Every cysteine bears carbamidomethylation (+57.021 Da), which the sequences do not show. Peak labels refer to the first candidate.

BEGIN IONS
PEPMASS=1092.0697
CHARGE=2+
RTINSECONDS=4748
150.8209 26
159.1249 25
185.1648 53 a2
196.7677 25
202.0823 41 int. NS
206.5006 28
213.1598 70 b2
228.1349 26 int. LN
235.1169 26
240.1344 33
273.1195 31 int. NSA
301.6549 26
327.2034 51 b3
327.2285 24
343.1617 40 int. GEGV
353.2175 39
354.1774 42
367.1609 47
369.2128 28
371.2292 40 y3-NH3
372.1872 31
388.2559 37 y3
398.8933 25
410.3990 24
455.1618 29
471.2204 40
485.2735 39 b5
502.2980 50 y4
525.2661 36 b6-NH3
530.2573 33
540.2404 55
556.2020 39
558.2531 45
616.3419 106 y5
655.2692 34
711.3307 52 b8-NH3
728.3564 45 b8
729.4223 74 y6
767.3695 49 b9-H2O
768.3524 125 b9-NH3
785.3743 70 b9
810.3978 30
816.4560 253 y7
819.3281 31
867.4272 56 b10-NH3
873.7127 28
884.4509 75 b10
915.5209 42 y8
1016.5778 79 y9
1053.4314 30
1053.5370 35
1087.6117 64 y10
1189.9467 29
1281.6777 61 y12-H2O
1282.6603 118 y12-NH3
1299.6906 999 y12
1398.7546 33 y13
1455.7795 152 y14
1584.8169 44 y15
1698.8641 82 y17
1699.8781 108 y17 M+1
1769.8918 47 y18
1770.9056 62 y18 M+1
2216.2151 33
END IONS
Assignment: VLNSAGGEGVPDATVSLNNQIK - very high, 99%
Modifications: none | Calculated monoisotopic mass: 2182.1230 Da | Mass error: +0.9 ppm | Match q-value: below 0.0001 | Species: Dicentrarchus labrax | Measured neutral mass: 2182.125 Da | Residues the ladder does not order: V1-L2, P11-D12, Q20-K22

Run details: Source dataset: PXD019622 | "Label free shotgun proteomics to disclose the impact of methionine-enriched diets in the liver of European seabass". The sample derives from Dicentrarchus labrax. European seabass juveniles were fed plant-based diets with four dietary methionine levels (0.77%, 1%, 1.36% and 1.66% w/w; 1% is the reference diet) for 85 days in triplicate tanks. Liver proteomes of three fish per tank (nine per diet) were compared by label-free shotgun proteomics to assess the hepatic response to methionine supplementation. Recorded for this sample: material: liver; time: 85 days of feeding. Protein cleavage by trypsin. For these measurements the instrument was Q Exactive.